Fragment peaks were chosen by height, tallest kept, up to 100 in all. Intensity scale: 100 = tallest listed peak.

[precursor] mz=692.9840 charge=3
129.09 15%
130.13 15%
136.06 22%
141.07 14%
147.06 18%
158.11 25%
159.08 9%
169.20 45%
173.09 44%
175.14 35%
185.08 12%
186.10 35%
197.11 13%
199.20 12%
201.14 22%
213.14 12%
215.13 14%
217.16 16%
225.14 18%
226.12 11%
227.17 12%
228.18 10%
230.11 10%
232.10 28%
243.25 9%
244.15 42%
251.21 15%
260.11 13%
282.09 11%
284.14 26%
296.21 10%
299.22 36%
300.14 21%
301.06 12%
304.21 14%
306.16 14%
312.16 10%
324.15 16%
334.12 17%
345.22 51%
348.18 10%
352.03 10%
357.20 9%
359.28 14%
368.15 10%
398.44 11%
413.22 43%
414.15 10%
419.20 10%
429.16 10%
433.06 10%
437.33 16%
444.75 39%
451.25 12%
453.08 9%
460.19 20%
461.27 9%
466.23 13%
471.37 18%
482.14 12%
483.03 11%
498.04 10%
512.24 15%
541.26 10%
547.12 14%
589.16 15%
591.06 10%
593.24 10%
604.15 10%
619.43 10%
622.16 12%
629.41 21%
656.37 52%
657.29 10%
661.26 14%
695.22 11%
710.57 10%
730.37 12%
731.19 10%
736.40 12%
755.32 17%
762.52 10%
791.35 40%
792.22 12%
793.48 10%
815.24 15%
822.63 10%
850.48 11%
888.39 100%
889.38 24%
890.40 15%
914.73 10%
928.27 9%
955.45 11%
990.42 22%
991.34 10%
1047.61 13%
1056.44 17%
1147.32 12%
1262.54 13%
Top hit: NALVSHLDGTT[Phospho]PVCEDIGR (prob. 75%); alternatively NALVS[Phospho]HLDGTTPVCEDIGR (prob. 15%); alternatively NALVSHLDGT[Phospho]TPVCEDIGR (prob. 10%)
The fragments leave the site open.
Protein match: Cytochrome b-c1 complex subunit 1, mitochondrial (Uqcrc1, Q9CZ13) | Taxon: Mus musculus | Precursor neutral mass: 2075.930 Da
Annotated peaks, assuming the first:
* 175.14 = y1
* 232.10 = y2
* 345.22 = y3
* 173.09 = y3^2+
* 460.19 = y4
* 589.16 = y5
* 791.35 = y7
* 888.39 = y8
* 444.75 = y8^2+
* 186.10 = b2
* 299.22 = b3
* 850.48 = b8
* 215.13 = y2-17
* 282.09 = b3-17
* 158.11 = a2 or y1-17
* 792.22 = y7 iso1
* 889.38 = y8 iso1

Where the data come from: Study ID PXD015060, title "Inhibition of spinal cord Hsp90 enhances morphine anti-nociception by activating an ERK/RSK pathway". The sample comes from Mus musculus. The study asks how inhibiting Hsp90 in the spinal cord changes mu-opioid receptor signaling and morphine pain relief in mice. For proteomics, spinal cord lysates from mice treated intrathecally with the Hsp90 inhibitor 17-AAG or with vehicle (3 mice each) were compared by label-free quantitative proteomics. Recorded for this sample: material: spinal cord lysate; extract: SDS-PAGE gel slice, in-gel trypsin digest. Measurements were performed with Orbitrap Fusion Lumos as the instrument. Fragment tolerance: 0.5 m/z.